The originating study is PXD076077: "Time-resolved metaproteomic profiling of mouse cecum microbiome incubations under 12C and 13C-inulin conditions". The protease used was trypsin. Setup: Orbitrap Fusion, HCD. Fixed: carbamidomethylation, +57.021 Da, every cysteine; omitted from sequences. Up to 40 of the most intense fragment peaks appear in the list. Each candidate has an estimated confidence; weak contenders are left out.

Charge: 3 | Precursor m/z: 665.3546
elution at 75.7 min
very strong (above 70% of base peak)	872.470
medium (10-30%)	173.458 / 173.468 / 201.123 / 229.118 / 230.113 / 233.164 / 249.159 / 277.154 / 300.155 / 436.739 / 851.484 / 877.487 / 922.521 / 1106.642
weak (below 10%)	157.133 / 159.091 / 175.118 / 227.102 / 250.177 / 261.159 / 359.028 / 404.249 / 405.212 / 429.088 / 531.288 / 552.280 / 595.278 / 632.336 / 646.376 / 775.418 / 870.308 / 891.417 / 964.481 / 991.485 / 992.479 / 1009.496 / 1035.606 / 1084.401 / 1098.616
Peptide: YLQFIENTLPEELSGIK
Estimated probability: 99%
PTMs: none; Precursor mass error: +0.6 ppm; Explained intensity: 52%; Bonds covered: 8 of 16; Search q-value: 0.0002; Residues whose order the peaks leave open: Y1-L2, I5-T8, E12-L13, S14-K17
Interpreted peaks:
201.123  internal-LS
227.102  internal-PE
233.164  internal-FI-CO
249.159  a2+
261.159  internal-FI
277.154  b2+
404.249  y4+
405.212  b3+
436.739  y8++
552.280  b4+
646.376  y6+
775.418  y7+
872.470  y8+
891.417  b7-NH3+
991.485  b8-H2O+
992.479  b8-NH3+
1009.496  b8+